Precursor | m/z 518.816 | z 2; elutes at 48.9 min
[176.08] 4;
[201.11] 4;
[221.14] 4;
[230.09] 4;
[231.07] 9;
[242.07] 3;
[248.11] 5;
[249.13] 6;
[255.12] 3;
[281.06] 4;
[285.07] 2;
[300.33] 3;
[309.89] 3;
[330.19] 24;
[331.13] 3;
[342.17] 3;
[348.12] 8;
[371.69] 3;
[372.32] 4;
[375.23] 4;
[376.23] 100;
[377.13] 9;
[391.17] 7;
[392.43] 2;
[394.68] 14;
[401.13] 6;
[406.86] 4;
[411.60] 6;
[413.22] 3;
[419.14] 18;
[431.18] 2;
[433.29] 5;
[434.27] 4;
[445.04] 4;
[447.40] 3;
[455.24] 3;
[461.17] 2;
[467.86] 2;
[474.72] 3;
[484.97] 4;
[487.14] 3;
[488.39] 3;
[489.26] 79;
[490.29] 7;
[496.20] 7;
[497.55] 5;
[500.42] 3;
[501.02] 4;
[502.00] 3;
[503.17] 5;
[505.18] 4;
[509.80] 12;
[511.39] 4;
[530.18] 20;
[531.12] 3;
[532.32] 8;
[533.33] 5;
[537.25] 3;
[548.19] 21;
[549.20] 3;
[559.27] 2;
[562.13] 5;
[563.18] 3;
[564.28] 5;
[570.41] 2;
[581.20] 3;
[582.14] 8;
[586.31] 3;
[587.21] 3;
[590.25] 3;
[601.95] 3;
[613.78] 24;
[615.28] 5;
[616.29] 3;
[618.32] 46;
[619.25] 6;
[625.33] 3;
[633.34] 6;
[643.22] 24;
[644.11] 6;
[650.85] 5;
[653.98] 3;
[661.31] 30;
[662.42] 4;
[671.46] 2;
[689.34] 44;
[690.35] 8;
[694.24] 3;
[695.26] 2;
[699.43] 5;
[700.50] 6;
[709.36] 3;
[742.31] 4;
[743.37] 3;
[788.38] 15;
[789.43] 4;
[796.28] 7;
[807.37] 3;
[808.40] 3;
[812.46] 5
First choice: FTVAELK[+229.1629]
ID confidence: 99%
Modifications: a TMT 6/10/11-plex tag on K7 | Calculated monoisotopic mass: 1035.6167 Da | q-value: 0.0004 | Protein: Splicing factor 3B subunit 2 (SF3B2, Q13435) | Organism: Homo sapiens | Measured neutral mass: 1035.617 Da
Interpreted peaks: y1 +K[+229.1629] (376.23), y2 +L (489.26), y3 +E (618.32), y4 +A (689.34), y5 +V (788.38), y5++ (394.68), b2 +FT (249.13), b3 +V (348.12), b4 +A (419.14), b5 +E (548.19), b6 +L (661.31), b2-H2O (231.07), b3-H2O (330.19), b4-H2O (401.13), b5-H2O (530.18), b6-H2O (643.22), parent-H2O++ (509.80), y1 isotope (377.13), y2 isotope (490.29), b5-H2O isotope (531.12), b5 isotope (549.20), y3 isotope (619.25), b6-H2O isotope (644.11), b6 isotope (662.42), y4 isotope (690.35), y5 isotope (789.43)

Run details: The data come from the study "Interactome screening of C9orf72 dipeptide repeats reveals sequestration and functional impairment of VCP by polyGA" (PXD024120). The specimen is from Homo sapiens. Experimental condition: strain: HEK293T; material: cells; extract: streptavidin pull-down of biotinylated proteins; mixed conditions: BioID2 alone, BioID2-polyGP, -polyGA, -polyPA, -polyGR, -polyPR, pools. enzyme=trypsin. Acquisition: CID on Orbitrap Fusion Lumos. Fragment tolerance: 0.5 m/z.